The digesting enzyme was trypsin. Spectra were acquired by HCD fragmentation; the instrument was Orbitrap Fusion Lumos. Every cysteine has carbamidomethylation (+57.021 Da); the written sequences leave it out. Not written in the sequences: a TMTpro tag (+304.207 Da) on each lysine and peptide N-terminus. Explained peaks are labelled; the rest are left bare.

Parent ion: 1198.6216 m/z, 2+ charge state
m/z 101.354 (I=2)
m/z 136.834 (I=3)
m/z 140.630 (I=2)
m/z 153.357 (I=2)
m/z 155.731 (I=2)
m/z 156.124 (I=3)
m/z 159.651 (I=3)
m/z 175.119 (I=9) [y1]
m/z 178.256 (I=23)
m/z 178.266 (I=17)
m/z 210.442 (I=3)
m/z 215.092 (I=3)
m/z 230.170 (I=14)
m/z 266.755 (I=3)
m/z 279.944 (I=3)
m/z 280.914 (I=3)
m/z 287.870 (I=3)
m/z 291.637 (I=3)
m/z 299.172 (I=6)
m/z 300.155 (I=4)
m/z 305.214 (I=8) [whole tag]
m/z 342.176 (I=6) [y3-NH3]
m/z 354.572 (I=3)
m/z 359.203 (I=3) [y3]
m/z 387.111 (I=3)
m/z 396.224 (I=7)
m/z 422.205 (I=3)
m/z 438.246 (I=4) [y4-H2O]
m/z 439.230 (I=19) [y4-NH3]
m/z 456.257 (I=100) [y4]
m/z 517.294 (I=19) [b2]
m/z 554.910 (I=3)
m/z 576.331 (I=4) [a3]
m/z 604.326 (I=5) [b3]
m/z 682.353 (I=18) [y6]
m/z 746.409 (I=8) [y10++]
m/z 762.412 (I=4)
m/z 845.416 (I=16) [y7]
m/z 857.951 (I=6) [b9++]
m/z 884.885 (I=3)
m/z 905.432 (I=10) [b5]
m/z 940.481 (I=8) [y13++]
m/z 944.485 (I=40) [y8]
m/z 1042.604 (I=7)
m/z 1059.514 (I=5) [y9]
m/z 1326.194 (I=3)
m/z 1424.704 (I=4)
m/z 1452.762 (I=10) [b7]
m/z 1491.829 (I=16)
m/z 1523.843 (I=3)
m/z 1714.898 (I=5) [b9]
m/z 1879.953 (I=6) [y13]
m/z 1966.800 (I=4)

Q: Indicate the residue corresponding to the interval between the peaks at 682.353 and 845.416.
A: A gap of 163.063 fits tyrosine (Y), residue mass 163.063.

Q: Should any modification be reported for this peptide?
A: No modifications to list.

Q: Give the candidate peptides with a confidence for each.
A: PDSWDKDVYPEPPSR
Reliability: 99%
Runners-up: none in contention

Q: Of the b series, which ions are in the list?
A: b2, b3, b5, b7 and b9.

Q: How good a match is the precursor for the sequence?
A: That is an error of -0.8 ppm, since the calculated m/z is 1198.6225.

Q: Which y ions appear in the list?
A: y1, y3, y4, y6, y7, y8, y9, y10 and y13.

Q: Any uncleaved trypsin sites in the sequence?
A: 1 missed: after K6.